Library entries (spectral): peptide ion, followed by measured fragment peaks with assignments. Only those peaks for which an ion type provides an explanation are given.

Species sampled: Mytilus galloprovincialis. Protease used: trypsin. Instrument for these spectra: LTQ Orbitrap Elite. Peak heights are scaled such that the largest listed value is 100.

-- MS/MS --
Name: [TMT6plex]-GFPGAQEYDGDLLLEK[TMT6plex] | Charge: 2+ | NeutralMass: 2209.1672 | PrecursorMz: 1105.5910
| Product m/z | rel_int % | Annotation |
| :-: | :-: | :-: |
| 230.170 | 100 | tag ion |
| 259.197 | 12 | a1 |
| 287.192 | 55 | b1 |
| 354.177 | 11 | PGAQ internal |
| 376.276 | 42 | y1 |
| 406.265 | 78 | a2 |
| 434.260 | 75 | b2 |
| 483.220 | 11 | PGAQE internal |
| 505.318 | 33 | y2 |
| 588.335 | 18 | b4 |
| 618.402 | 50 | y3 |
| 631.375 | 13 | a5 |
| 659.373 | 34 | b5 |
| 731.486 | 22 | y4 |
| 759.435 | 11 | a6 |
| 787.431 | 26 | b6 |
| 844.570 | 34 | y5 |
| 888.476 | 10 | a7 |
| 916.474 | 36 | b7 |
| 1016.617 | 51 | y7 |
| 1194.567 | 23 | b9 |
| 1294.700 | 14 | y9 |
| 1366.612 | 82 | b11 |
| 1423.748 | 8 | y10 |
| 1451.704 | 9 | a12 |
| 1479.689 | 15 | b12 |
| 1592.769 | 22 | b13 |
Match probability: 99%

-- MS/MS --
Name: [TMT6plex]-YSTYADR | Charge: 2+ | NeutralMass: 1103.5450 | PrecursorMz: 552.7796
| Product m/z | rel_int % | Annotation |
| :-: | :-: | :-: |
| 112.087 | 8 | immonium R-NH3 |
| 136.076 | 81 | immonium Y |
| 158.093 | 16 | y1-NH3 |
| 175.119 | 95 | y1 |
| 230.171 | 100 | tag ion |
| 273.120 | 13 | y2-NH3 |
| 344.158 | 9 | y3-NH3 |
| 350.135 | 6 | YAD internal |
| 365.240 | 16 | a1 |
| 393.234 | 15 | b1 |
| 480.268 | 19 | b2 |
| 563.305 | 11 | b3-H2O |
| 581.314 | 48 | b3 |
| 625.294 | 6 | y5 |
| 712.327 | 33 | y6 |
| 716.382 | 22 | a4 |
| 744.377 | 36 | b4 |
| 815.414 | 11 | b5 |
Match probability: 99%